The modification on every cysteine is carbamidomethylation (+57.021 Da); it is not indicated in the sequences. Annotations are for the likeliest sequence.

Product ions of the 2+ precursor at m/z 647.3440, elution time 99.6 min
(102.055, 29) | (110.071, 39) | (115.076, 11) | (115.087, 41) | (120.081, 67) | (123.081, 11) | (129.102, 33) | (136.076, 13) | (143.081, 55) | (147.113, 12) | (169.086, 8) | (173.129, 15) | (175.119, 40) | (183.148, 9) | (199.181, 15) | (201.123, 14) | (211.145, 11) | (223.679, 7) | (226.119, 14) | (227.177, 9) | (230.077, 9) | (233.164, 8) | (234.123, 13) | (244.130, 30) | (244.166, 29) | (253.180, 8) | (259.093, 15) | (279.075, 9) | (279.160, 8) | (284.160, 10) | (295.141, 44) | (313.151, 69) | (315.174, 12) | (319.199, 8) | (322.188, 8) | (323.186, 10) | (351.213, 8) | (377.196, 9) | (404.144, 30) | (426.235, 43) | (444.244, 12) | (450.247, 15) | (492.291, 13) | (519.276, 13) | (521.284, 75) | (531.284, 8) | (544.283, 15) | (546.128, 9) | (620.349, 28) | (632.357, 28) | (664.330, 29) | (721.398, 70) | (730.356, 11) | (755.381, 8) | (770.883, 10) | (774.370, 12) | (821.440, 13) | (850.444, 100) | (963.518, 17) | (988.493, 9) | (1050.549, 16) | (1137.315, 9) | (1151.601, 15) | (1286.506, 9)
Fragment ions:
175.119 y1
322.188 y2
450.247 y3
521.284 y4
620.349 y5
721.398 y6
850.444 y7
963.518 y8
1050.549 y9
1151.601 y10
143.081 b1
244.130 b2
444.244 b4
226.119 b2-18
313.151 b3-18
426.235 b4-18
755.381 b7-18
115.087 a1
173.129 internal SL-28
201.123 internal SL
102.055 immonium E
120.081 immonium F
Sequence: [+43.0058]-VTSLETVAQFR, probability 0.99
Modifications: carbamylation on the N-terminus; Formula: C56H92N16O19; Precursor mass error: +0.8 ppm; Bonds covered: 10 of 10; Protein match: Ubiquitin carboxyl-terminal hydrolase 42 (USP42, Q9H9J4); Position in protein: 1261-1271; Organism: Homo sapiens

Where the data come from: organism=Homo sapiens. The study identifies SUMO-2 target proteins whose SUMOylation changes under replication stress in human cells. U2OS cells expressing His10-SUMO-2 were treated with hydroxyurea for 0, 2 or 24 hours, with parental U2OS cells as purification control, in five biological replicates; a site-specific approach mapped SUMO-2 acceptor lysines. The sample: strain: U2OS; treatment: hydroxyurea; time: 24 h; extract: His10-SUMO-2 conjugate purification (denaturing). The digesting enzyme was trypsin. Peptide fragmentation: HCD.